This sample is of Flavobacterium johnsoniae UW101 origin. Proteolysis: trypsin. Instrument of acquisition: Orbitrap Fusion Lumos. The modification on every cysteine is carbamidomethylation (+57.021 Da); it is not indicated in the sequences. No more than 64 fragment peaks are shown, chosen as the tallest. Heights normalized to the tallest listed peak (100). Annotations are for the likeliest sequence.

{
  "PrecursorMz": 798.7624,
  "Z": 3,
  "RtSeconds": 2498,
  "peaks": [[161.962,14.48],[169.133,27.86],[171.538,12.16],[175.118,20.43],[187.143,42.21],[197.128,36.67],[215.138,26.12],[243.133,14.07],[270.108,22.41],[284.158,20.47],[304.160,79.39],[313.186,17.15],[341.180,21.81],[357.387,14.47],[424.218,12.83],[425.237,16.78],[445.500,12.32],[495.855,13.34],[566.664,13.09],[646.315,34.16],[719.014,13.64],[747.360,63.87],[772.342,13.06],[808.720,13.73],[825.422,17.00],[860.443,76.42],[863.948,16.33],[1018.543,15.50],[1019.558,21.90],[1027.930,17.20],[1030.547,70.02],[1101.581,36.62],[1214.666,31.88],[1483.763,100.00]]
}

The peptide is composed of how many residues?
23 residues.

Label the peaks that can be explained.
y1 +R (175.118) | y2 +E (304.160) | y5 +NLD (646.315) | y6 +T (747.360) | y7 +L (860.443) | y9 +GL (1030.547) | y10 +A (1101.581) | y11 +L (1214.666) | y14 +PGD (1483.763) | y16²⁺ +DK (863.948) | y19²⁺ +PVL (1018.543) | b2 +IT (215.138) | b2-H2O (197.128) | b3-H2O (284.158) | b4-H2O (341.180) | a2 (187.143) | int. PGD (270.108) | int. PVLD (425.237)

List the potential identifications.
ITSGPVLDKPGDLAGLLTNLDER (near certain, 99%)

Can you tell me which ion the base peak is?
The ion at m/z 1483.763 is y14, corresponding to the last 14 residues (PGDLAGLLTNLDER), charge 1+.